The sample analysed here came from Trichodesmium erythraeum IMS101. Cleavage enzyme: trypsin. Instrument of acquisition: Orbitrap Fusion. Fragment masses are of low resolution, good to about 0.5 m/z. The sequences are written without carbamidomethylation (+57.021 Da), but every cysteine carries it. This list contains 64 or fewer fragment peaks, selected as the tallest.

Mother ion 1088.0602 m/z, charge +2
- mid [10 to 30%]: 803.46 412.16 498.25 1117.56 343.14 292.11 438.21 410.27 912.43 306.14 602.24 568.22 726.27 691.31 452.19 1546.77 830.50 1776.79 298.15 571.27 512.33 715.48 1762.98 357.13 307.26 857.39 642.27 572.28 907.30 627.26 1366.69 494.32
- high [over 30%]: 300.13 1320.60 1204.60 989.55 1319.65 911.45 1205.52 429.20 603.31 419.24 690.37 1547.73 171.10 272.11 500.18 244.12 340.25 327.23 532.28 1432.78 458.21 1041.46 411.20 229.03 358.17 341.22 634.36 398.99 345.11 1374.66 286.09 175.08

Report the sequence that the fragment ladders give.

At charge 2+, a precursor m/z of 1088.0602 gives a neutral mass of 2174.106 Da.

From a start of water plus a proton (19.018), the y ions read from the C-terminal end:
y1 175.08: +156.06 = R
y2 306.14: +131.06 = M
y3 419.24: +113.10 = L/I
y4 532.28: +113.04 = L/I
y5 603.31: +71.03 = A
y6 690.37: +87.06 = S
y7 803.46: +113.09 = L/I
y8 989.55: +186.09 = W
y9 1117.56: +128.01 = K/Q
y10 1204.60: +87.04 = S
y11 1319.65: +115.05 = D
y12 1432.78: +113.13 = L/I
y13 1546.77: +113.99 = N
y15 1776.79: +230.02 = perhaps D + D, or E + T, or M + V (order unknown)
How far from the last y ion to MH+? 398.32 = an unresolved gap

b series, N-terminal residue first, counted from a proton (1.007):
b2 171.10: +170.09 = perhaps A + V, or G + L/I (order unknown)
b3 300.13: +129.03 = E
b5 500.18: +200.05 = perhaps A + E, or L/I + S, or T + V (order unknown)

Joining the ladders at b 300.13 and y 1776.79: 99.20 = V
Joining the ladders at b 500.18 and y 1776.79: 100.85 = T
Joining the ladders at b 500.18 and y 1546.77: 129.17 = E

Putting the steps together: <170.09>EVTENLDS(K/Q)WLSALLMR. This is not a full sequence. Each L may be isoleucine.

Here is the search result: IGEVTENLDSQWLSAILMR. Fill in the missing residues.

The gap of 170.09 is IG, calculated 170.106.
Peptide mass: 2174.104 Da (calculated).

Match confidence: 99%
Identified fragments:
175.08 → y1
306.14 → y2
419.24 → y3
532.28 → y4
603.31 → y5
690.37 → y6
803.46 → y7
989.55 → y8
1117.56 → y9
1204.60 → y10
1319.65 → y11
1432.78 → y12
1546.77 → y13
1776.79 → y15
171.10 → b2
300.13 → b3
500.18 → b5
726.27 → b7-NH3
1041.46 → b10-NH3
272.11 → a3
715.48 → a7
691.31 → y6 isotope
1205.52 → y10 isotope